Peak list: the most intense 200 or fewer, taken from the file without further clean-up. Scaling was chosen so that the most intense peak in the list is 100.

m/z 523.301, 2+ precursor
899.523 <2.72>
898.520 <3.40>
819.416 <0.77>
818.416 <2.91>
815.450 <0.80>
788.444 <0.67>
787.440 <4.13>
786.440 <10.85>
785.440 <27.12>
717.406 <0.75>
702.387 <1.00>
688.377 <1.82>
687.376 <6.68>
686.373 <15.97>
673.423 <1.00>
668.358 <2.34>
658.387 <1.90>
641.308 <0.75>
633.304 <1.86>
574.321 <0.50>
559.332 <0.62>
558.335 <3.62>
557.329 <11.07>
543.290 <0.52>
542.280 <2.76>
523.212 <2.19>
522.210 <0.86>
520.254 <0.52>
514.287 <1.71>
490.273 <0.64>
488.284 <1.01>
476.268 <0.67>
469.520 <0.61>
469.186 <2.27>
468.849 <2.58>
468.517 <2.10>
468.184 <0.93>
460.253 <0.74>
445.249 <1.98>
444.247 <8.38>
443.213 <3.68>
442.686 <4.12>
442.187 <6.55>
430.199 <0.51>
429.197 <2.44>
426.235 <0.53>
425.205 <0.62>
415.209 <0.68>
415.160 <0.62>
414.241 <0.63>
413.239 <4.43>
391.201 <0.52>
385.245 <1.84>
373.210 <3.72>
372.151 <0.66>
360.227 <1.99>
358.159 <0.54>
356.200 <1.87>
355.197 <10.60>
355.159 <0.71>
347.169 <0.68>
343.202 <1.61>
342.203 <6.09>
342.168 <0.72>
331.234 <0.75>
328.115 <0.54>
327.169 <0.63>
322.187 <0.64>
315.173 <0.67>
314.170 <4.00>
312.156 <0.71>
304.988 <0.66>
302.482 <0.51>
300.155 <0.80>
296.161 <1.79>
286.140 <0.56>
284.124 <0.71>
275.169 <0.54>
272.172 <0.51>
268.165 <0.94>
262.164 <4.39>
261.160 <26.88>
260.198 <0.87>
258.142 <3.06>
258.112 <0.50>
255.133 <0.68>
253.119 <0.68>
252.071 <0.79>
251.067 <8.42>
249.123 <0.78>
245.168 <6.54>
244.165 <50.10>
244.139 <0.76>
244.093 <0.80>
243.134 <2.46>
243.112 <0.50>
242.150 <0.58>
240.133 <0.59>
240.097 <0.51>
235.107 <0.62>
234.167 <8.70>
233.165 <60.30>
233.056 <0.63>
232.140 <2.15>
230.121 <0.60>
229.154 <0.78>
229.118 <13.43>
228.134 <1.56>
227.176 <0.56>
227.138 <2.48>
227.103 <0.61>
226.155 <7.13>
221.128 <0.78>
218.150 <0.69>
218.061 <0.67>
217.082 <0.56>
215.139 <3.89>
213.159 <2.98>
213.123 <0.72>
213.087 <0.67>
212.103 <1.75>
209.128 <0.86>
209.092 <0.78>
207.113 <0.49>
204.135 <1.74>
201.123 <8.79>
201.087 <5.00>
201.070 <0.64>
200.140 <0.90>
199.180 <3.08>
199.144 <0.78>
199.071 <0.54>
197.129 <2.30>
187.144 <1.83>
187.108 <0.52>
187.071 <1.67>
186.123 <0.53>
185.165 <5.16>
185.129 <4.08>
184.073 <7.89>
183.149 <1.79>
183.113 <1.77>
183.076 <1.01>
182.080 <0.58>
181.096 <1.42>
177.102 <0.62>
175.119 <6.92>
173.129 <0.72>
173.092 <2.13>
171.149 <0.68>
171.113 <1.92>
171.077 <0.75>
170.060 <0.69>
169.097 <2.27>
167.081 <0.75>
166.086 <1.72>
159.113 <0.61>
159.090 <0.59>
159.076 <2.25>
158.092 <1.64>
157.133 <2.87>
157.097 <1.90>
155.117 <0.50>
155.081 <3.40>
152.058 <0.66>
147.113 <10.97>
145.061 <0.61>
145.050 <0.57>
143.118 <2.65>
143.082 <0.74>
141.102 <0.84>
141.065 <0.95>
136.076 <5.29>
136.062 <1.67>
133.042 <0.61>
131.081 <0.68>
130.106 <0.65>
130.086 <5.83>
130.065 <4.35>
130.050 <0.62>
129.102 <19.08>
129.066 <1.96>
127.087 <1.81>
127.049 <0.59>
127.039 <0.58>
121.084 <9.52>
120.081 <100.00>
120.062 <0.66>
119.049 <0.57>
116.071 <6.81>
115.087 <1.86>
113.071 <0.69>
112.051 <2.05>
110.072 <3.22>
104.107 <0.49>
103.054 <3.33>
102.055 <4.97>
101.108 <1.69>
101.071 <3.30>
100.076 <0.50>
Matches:
1. FLVEIAEPK, probability 0.99
Molecular formula: C50H80N10O14 | Matched intensity: 72% | Bonds covered: 8 of 8 | Protein: Uncharacterized protein (D9Q98_000929, A0A9D4TYY5) | Species: Chlorella vulgaris
Ions assigned:
| m/z | ion |
|---|---|
| 101.108 | imm K |
| 102.055 | imm E |
| 120.081 | imm F |
| 121.084 | imm F isotope |
| 129.102 | y1-H2O |
| 130.086 | y1-NH3 |
| 147.113 | y1 |
| 157.133 | IA-CO internal |
| 173.092 | AE-CO internal |
| 183.076 | AE-H2O internal |
| 185.129 | IA internal |
| 185.165 | LV-CO internal |
| 201.087 | AE internal |
| 201.123 | VE-CO internal |
| 209.092 | EP-H2O internal |
| 213.159 | LV internal |
| 215.139 | EI-CO internal |
| 226.155 | y2-H2O |
| 227.103 | EP internal |
| 227.138 | y2-NH3 |
| 229.118 | VE internal |
| 230.121 | VE internal isotope |
| 233.165 | a2 |
| 234.167 | a2 isotope |
| 243.134 | EI internal |
| 244.139 | EI internal isotope |
| 244.165 | y2 |
| 245.168 | y2 isotope |
| 261.160 | b2 |
| 262.164 | b2 isotope |
| 296.161 | EIA-H2O internal |
| 314.170 | EIA internal |
| 315.173 | EIA internal isotope |
| 342.203 | LVE internal |
| 355.197 | y3-H2O |
| 356.200 | y3-H2O isotope |
| 360.227 | b3 |
| 373.210 | y3 |
| 413.239 | VEIA internal |
| 414.241 | VEIA internal isotope |
| 426.235 | y4-H2O |
| 443.213 | EIAE internal |
| 444.247 | y4 |
| 445.249 | y4 isotope |
| 557.329 | y5 |
| 558.335 | y5 isotope |
| 668.358 | y6-H2O |
| 686.373 | y6 |
| 687.376 | y6 isotope |
| 688.377 | y6 2nd isotope |
| 785.440 | y7 |
| 786.440 | y7 isotope |
| 787.440 | y7 2nd isotope |
| 788.444 | y7 3rd isotope |
| 898.520 | y8 |
| 899.523 | y8 isotope |

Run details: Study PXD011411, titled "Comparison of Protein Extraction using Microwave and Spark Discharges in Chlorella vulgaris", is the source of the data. Taxon: Chlorella vulgaris. Recorded for this sample: material: whole cells; treatment: spark discharge; extract: pellet; time: directly processed. The proteins had been digested by trypsin. How were the spectra acquired? On Q Exactive, using HCD.